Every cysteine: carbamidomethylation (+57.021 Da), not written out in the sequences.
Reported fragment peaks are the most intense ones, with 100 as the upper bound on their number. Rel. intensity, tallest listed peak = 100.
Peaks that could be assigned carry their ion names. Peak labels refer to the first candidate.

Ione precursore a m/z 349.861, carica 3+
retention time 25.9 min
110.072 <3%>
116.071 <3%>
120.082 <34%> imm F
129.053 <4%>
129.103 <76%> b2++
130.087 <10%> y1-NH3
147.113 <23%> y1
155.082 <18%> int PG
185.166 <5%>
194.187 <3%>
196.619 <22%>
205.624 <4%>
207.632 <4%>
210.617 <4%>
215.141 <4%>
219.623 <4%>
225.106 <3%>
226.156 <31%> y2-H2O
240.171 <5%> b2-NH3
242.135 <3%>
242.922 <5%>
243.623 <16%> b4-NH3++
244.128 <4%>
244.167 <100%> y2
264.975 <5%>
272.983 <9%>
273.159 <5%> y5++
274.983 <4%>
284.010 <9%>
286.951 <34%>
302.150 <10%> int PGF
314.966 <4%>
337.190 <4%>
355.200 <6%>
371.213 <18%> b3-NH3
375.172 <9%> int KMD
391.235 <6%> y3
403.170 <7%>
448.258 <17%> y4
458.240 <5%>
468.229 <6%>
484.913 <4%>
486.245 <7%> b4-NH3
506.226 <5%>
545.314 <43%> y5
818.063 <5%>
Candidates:
#1 KKMDPGFPK [near certain, 99%]
Mods: none
Chemical formula: C48H78N12O12S
Theoretical neutral mass: 1046.5583 Da
Matched intensity: 70%
Bonds covered: 6 of 8
Protein's organism: Homo sapiens
Precursor neutral mass: 1046.561 Da
Order not shown by the fragments: M3-D4

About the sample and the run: Source species: Homo sapiens. enzyme=trypsin. Note that fragmentation was by HCD.